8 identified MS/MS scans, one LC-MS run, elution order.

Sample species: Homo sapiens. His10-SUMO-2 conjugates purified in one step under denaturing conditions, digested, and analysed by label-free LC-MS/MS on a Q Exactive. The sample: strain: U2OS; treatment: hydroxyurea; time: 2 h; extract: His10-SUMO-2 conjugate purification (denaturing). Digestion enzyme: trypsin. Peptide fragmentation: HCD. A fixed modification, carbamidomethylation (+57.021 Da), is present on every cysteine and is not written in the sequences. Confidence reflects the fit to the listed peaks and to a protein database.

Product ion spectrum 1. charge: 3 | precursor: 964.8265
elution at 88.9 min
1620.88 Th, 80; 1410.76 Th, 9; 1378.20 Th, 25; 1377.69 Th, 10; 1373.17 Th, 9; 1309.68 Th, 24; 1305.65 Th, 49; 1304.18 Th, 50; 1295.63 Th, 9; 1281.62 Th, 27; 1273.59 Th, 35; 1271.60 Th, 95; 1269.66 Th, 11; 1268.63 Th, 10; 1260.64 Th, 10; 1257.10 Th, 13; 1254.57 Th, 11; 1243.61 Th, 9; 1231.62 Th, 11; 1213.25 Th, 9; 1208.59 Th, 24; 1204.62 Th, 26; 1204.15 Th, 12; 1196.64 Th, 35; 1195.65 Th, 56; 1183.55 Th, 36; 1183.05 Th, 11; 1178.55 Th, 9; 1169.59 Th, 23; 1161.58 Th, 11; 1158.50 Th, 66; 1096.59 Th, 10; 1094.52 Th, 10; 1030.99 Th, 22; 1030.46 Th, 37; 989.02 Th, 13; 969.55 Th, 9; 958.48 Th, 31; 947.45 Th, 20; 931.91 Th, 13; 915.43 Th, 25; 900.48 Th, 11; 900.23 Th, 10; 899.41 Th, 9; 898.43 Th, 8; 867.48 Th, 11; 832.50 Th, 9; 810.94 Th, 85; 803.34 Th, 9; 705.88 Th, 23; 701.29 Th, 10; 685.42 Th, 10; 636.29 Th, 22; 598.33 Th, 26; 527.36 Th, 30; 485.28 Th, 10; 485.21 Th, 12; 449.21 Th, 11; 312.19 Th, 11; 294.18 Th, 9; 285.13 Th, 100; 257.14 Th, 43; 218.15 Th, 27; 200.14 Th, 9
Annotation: y2 = 218.15, y5 = 527.36, y7 = 685.42, y8 = 832.50, y9 = 969.55, y9++ = 485.28, y11 = 1195.65, y11++ = 598.33, y12 = 1309.68, y13 = 1410.76, y13++ = 705.88, y15 = 1620.88, y15++ = 810.94, y16++ = 867.48, y18++ = 989.02, y22++ = 1204.15, y23++ = 1268.63, y24++ = 1304.18, y25++ = 1377.69, b2 = 285.13, b4 = 485.21, b6 = 701.29, b8 = 915.43, b9 = 1030.46, b10 = 1158.50, b11 = 1271.60, b11++ = 636.29, b21++ = 1183.05, b25++ = 1373.17, y2-H2O = 200.14, y24-NH3++ = 1295.63, b8-H2O++ = 449.21, b11-NH3 = 1254.57, a2 = 257.14, precursor-H2O+++ = 958.48, PLT-H2O internal = 294.18, PLT internal = 312.19, b21++ M+1 = 1183.55, y25++ M+1 = 1378.20
Proposed sequence: HFAESETLDQLPLTNPEHFGTPVIAK selected as M+1 - 90%
Modifications: none; Chemical formula: C131H199N33O41; Protein match: AT-rich interactive domain-containing protein 4A (ARID4A, P29374); Taxon: Homo sapiens; Residues the ladder does not order: S5-E6, T7-L8, P12-L13, P16-E17, G20-T21, P22-I24

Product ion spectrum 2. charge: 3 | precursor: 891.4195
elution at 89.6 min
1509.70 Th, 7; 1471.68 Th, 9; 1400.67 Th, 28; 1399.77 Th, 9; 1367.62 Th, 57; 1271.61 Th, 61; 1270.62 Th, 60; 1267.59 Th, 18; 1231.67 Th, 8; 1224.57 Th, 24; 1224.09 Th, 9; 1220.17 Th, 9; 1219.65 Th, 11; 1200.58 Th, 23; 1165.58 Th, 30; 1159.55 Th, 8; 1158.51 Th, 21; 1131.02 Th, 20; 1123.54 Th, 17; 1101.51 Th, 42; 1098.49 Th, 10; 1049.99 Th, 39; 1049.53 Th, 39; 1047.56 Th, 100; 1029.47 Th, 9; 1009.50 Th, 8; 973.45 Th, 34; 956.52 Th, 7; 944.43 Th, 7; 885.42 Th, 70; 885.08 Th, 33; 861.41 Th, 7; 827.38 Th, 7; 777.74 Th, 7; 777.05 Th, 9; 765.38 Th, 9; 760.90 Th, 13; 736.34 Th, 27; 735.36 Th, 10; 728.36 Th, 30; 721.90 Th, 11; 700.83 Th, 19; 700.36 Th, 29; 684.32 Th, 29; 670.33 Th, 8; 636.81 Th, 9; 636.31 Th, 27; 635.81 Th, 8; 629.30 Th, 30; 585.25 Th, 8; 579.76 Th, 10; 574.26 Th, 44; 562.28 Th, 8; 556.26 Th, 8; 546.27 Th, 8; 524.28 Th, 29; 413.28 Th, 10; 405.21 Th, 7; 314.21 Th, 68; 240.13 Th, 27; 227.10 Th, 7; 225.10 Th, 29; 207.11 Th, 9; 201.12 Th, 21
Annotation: y3 = 405.21, y5 = 629.30, y6 = 728.36, y8 = 973.45, y9 = 1101.51, y10 = 1200.58, y11++ = 636.31, y12 = 1400.67, y19++ = 1131.02, y21++ = 1224.09, y22++ = 1267.59, b2 = 225.10, b5 = 574.26, b9 = 1029.47, b10 = 1158.51, b10++ = 579.76, b11 = 1271.61, b12++ = 700.83, b13 = 1471.68, b13++ = 736.34, b5-H2O = 556.26, a5 = 546.27, precursor-H2O+++ = 885.08, precursor-NH3+++ = 885.42, PTQEE internal = 585.25
Proposed sequence: HSSVYPTQEELEAVQNMVSHTER selected as M+1 - 90%
Modifications: none; Chemical formula: C112H175N33O41S; Protein match: Interleukin enhancer-binding factor 3 (ILF3, Q12906); Taxon: Homo sapiens; Residues the ladder does not order: S3-V4, P6-E9, N16-M17, S19-H20, T21-R23

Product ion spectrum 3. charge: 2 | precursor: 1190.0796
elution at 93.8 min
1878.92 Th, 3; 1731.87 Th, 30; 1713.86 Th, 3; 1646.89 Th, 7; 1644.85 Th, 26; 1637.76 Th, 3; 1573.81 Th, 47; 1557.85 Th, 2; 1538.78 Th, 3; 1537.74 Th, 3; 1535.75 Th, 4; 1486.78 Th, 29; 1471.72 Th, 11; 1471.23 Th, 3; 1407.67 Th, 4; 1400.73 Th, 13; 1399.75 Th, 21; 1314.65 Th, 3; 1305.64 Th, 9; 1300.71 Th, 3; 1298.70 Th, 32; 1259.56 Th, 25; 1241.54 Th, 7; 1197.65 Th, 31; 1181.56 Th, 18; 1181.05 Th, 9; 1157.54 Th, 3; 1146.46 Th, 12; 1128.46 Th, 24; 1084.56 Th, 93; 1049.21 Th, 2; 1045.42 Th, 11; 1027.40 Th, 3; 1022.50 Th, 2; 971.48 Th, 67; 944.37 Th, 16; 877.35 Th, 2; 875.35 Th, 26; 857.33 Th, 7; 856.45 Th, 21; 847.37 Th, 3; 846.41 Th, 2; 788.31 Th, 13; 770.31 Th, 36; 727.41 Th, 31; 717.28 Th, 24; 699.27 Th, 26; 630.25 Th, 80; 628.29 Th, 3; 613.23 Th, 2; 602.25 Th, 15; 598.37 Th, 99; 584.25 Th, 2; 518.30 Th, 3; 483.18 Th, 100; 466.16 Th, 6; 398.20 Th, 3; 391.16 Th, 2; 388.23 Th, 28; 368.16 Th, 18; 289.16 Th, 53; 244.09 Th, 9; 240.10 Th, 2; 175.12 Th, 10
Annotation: y1 = 175.12, y2 = 289.16, y3 = 388.23, y5 = 598.37, y6 = 727.41, y7 = 856.45, y8 = 971.48, y9 = 1084.56, y10 = 1197.65, y11 = 1298.70, y12 = 1399.75, y13 = 1486.78, y14 = 1573.81, y15 = 1644.85, y16 = 1731.87, b13 = 1407.67, y16-H2O = 1713.86, b2-NH3 = 240.10, b3-NH3 = 368.16, b4-NH3 = 483.18, b5-NH3 = 630.25, b6-NH3 = 717.28, b7-NH3 = 788.31, b8-NH3 = 875.35, precursor-NH3++ = 1181.05, QD internal = 244.09, QDF internal = 391.16, precursor-NH3++ M+1 = 1181.56
Proposed sequence: QQQDFSASSTTILDEEPIVNR selected as M+1 - 90%
Modifications: none; Chemical formula: C100H160N28O39; Protein match: U4/U6.U5 tri-snRNP-associated protein 1 (SART1, O43290); Taxon: Homo sapiens; Residues the ladder does not order: Q1-F5, P17-I18

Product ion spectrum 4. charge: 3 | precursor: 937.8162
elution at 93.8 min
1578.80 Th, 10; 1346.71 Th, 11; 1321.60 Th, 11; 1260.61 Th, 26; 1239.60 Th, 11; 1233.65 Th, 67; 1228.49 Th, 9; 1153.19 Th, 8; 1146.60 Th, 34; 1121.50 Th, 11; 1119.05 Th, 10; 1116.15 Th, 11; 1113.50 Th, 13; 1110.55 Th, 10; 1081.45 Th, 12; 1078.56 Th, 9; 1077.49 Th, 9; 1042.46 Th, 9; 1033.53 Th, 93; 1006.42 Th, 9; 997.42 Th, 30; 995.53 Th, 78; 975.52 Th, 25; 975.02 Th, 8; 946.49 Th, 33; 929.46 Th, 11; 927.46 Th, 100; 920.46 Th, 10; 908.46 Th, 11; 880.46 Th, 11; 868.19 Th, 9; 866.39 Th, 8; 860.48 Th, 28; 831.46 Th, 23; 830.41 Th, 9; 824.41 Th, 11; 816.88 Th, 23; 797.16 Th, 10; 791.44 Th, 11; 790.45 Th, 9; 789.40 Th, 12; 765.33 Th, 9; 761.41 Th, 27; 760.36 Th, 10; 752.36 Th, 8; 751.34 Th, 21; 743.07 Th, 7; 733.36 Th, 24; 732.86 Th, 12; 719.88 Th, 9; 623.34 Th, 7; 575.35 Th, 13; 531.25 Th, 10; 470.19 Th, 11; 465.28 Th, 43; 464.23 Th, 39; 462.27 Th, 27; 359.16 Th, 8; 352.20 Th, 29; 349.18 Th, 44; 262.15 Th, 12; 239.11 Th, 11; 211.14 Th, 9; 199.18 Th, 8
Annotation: y2 = 262.15, y3 = 349.18, y4 = 462.27, y5 = 575.35, y7 = 831.46, y8 = 946.49, y9 = 1033.53, y10 = 1146.60, y11 = 1233.65, y12 = 1346.71, y16++ = 908.46, b2 = 239.11, b3 = 352.20, b4 = 465.28, b7 = 791.44, b9 = 995.53, b13++ = 732.86, b14++ = 789.40, y8-NH3 = 929.46, b15-NH3++ = 824.41, b16-H2O++ = 880.46, LP internal = 211.14, PEDQ internal = 470.19, PQTGF internal = 531.25, b13++ M+1 = 733.36
Proposed sequence: THLLPQTGFPEDQLSLSDQQILSSR selected as M+1 - 90%
Modifications: none; Chemical formula: C122H196N34O42; Protein match: Sentrin-specific protease 1 (SENP1, Q9P0U3); Taxon: Homo sapiens; Residues the ladder does not order: T1-H2, P5-T7, G8-F9, P10-Q13, S24-R25

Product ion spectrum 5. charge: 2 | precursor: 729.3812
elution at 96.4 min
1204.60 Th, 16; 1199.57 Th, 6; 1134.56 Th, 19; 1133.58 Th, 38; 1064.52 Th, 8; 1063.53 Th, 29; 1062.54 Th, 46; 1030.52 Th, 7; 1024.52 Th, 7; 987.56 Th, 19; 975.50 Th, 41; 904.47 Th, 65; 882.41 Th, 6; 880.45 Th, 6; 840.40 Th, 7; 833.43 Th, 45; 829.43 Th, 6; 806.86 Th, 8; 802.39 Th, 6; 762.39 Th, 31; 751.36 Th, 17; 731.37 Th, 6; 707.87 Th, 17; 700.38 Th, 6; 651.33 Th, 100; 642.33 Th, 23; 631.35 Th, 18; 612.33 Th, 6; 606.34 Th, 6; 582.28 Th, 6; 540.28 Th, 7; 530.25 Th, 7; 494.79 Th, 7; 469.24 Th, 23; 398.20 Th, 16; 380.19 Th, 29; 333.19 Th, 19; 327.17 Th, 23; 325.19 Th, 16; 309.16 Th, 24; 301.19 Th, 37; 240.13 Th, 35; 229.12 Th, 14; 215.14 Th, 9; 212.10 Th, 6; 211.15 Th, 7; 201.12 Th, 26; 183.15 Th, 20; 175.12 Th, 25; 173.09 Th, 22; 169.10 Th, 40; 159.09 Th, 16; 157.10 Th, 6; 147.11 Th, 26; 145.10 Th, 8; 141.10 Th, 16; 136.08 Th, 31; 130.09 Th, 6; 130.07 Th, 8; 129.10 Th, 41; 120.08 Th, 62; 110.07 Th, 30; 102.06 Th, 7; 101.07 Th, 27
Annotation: y1 = 175.12, y3 = 333.19, y6 = 631.35, y7 = 762.39, y8 = 833.43, y9 = 904.47, y10 = 975.50, y11 = 1062.54, y12 = 1133.58, y13 = 1204.60, y14++ = 651.33, b1 = 157.10, b3 = 325.19, y14-H2O++ = 642.33, a1 = 129.10, PA-CO internal = 141.10, PA internal = 169.10, PAA internal = 240.13, PAAS internal = 327.17, PAASA internal = 398.20, PAASAA internal = 469.24
Proposed sequence: (carb)-IPAASAAAMNLASAR - 99%
Modifications: carbamylation on the N-terminus; Chemical formula: C60H104N20O20S; Protein match: Serine/arginine repetitive matrix protein 2 (SRRM2, Q9UQ35); Taxon: Homo sapiens; Residues the ladder does not order: N10-A12, S13-A14

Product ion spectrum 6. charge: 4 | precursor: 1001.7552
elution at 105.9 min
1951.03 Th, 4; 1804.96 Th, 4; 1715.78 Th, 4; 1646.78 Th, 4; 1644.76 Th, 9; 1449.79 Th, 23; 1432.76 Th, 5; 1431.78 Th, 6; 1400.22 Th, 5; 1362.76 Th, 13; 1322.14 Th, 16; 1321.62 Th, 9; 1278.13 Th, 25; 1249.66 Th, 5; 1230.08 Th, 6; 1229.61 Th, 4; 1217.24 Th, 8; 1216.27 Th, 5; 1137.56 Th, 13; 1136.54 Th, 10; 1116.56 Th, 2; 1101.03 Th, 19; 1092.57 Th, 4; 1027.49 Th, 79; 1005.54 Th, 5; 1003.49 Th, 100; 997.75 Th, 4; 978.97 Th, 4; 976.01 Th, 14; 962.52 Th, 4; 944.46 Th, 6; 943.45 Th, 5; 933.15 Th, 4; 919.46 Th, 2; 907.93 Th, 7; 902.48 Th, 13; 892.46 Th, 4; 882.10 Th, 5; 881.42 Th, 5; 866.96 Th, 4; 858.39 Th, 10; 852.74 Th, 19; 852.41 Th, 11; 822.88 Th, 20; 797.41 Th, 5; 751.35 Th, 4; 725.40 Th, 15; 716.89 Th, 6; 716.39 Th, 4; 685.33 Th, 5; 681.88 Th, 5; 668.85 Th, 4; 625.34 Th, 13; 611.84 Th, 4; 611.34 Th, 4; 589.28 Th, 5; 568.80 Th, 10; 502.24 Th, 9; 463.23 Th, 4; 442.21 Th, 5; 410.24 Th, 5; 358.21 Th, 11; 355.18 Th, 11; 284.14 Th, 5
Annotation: y4 = 463.23, y15 = 1644.76, y15++ = 822.88, y16 = 1715.78, y16++ = 858.39, y17++ = 907.93, y18++ = 943.45, y19++ = 978.97, y20++ = 1027.49, y20+++ = 685.33, y21++ = 1101.03, y22++ = 1136.54, y24++ = 1278.13, y24+++ = 852.41, y25++ = 1321.62, y25+++ = 881.42, y35+++ = 1216.27, b3 = 358.21, b11++ = 568.80, b12 = 1249.66, b12++ = 625.34, b13 = 1362.76, b13++ = 681.88, b14 = 1449.79, b14++ = 725.40, b16++ = 866.96, b17++ = 902.48, b18 = 1951.03, b18++ = 976.01, b14-H2O = 1431.78, b14-NH3 = 1432.76, b14-H2O++ = 716.39, b14-NH3++ = 716.89, PW internal = 284.14, PWA internal = 355.18, PAAVA internal = 410.24, SPWA internal = 442.21, PWAF internal = 502.24, y24+++ M+1 = 852.74, y25++ M+1 = 1322.14
Proposed sequence: PFLPGREPGANLLSPWAFPAAVAPPAGRPETTCDVCGK - 90%
Modifications: only the fixed ones; Chemical formula: C180H275N49O51S2; Protein match: Zinc finger protein 316 (ZNF316, A6NFI3); Taxon: Homo sapiens; Residues the ladder does not order: P1-L3, P4-N11, P15-W16, P24-D34, V35-K38

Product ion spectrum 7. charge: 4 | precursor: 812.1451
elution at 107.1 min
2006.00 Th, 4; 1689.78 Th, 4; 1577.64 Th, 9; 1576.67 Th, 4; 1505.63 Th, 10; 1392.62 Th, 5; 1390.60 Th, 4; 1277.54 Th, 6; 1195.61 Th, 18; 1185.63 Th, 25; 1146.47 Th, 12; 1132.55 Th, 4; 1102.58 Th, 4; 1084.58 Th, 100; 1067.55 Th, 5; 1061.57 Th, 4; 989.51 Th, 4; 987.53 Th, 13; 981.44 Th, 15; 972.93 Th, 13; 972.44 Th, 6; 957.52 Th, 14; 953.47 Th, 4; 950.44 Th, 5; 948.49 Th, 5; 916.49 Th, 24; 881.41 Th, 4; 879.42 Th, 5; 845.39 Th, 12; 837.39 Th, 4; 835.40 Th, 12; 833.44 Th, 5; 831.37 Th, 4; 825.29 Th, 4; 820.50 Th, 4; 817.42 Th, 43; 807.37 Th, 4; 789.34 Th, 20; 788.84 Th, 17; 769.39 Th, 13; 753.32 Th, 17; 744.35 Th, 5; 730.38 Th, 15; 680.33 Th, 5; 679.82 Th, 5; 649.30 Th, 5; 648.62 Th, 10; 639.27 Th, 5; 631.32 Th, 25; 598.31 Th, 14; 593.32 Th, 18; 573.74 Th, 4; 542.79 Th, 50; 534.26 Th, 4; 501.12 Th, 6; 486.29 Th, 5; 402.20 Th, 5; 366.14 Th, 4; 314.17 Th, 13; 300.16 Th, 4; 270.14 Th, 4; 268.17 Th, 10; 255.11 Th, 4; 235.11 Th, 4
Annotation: y5 = 631.32, y6 = 730.38, y7 = 817.42, y8 = 916.49, y9 = 987.53, y10 = 1084.58, y10++ = 542.79, y11 = 1185.63, y11++ = 593.32, b2 = 235.11, b9 = 1146.47, b9++ = 573.74, b10 = 1277.54, b10++ = 639.27, b11 = 1390.60, b12 = 1505.63, b12++ = 753.32, b13 = 1576.67, b13++ = 788.84, b14 = 1689.78, b14++ = 845.39, b17++ = 981.44, y10-NH3 = 1067.55, b17-H2O++ = 972.44, b17-NH3++ = 972.93, PAV internal = 268.17, TPA internal = 270.14, IDA internal = 300.16, NSVT internal = 402.20, b13++ M+1 = 789.34
Proposed sequence: FSDNYYRAEMIDALANSVTPAVSVNNEVR - 99%
Modifications: none; Chemical formula: C140H217N39O48S; Protein match: Transcription initiation factor TFIID subunit 2 (TAF2, Q6P1X5); Taxon: Homo sapiens; Residues the ladder does not order: F1-S2, D3-E9, A15-S17, N25-R29

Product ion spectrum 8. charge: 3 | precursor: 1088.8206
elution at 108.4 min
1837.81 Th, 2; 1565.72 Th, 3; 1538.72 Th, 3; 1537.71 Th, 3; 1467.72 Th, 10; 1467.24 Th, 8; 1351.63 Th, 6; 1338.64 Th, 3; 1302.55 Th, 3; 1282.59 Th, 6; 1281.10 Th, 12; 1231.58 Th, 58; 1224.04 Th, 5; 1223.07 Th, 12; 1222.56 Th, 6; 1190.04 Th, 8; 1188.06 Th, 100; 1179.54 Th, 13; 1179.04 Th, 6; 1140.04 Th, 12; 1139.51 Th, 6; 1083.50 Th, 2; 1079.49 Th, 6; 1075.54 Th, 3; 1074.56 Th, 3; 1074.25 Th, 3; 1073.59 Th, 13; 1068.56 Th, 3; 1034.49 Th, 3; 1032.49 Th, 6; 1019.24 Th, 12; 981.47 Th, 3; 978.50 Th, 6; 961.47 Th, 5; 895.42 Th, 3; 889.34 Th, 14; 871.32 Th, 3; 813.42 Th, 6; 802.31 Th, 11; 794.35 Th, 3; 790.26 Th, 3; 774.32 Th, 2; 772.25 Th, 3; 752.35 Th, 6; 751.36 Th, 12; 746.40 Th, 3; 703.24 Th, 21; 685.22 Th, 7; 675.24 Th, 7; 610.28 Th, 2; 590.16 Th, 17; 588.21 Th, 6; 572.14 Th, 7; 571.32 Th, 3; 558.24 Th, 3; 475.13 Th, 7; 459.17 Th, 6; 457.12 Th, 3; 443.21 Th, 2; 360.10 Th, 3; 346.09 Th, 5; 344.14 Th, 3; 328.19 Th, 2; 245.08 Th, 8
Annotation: y5 = 571.32, y7 = 813.42, y12 = 1537.71, y19++ = 1139.51, y20++ = 1188.06, y21++ = 1231.58, y22++ = 1281.10, b2 = 245.08, b3 = 360.10, b4 = 475.13, b5 = 590.16, b6 = 703.24, b7 = 802.31, b8 = 889.34, y20-H2O++ = 1179.04, y20-NH3++ = 1179.54, y21-H2O++ = 1222.56, y21-NH3++ = 1223.07, y27-H2O++ = 1565.72, b4-H2O = 457.12, b5-H2O = 572.14, b6-H2O = 685.22, b8-H2O = 871.32, a6 = 675.24, DLV internal = 328.19, DDL internal = 344.14, DDD internal = 346.09, DDLV internal = 443.21, DDDL internal = 459.17, y12 M+1 = 1538.72
Proposed sequence: DEDDDLVSPPNTEGNQWYDFLQNSSHLK selected as M+1 - 90%
Modifications: none; Chemical formula: C141H203N37O53; Protein match: Anaphase-promoting complex subunit 4 (ANAPC4, Q9UJX5); Taxon: Homo sapiens; Residues the ladder does not order: D1-E2, P10-Q16, W17-L21, Q22-N23, S24-K28